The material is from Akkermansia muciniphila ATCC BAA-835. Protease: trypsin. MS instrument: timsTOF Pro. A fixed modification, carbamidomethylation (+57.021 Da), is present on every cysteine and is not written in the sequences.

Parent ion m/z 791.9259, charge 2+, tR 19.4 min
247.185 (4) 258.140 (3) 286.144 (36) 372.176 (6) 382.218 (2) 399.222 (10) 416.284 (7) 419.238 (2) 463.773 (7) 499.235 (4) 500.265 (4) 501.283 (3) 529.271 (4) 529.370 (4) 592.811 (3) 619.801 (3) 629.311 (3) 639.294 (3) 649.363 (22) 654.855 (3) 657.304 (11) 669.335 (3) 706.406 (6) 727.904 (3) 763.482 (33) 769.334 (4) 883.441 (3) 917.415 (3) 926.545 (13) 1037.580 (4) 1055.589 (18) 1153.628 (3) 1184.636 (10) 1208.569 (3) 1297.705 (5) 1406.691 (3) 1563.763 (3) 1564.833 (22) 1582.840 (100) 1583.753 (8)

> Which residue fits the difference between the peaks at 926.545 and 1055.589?
The gap amounts to 129.044; the matching residue is glutamate (E) at residue mass 129.043.

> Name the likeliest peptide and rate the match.
  DGILEEYPHLAVVK (99%)

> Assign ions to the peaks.
416.284 (y4); 529.370 (y5); 763.482 (y7); 926.545 (y8); 463.773 (y8++); 1055.589 (y9); 1184.636 (y10); 592.811 (y10++); 1297.705 (y11); 649.363 (y11++); 286.144 (b3); 399.222 (b4); 657.304 (b6); 917.415 (b8); 619.801 (b11++); 669.335 (b12++); 1037.580 (y9-H2O); 639.294 (b6-H2O); 258.140 (a3); 629.311 (a6); 1582.840 (p); 372.176 (internal LEE); 419.238 (internal PHLA)

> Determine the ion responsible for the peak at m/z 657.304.
Assignment for m/z 657.304: b6, i.e. the first 6 residues (DGILEE), charge 1+.

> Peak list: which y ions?
y4, y5, y7, y8, y9, y10 and y11.

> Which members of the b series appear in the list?
b3, b4, b6, b8, b11 and b12.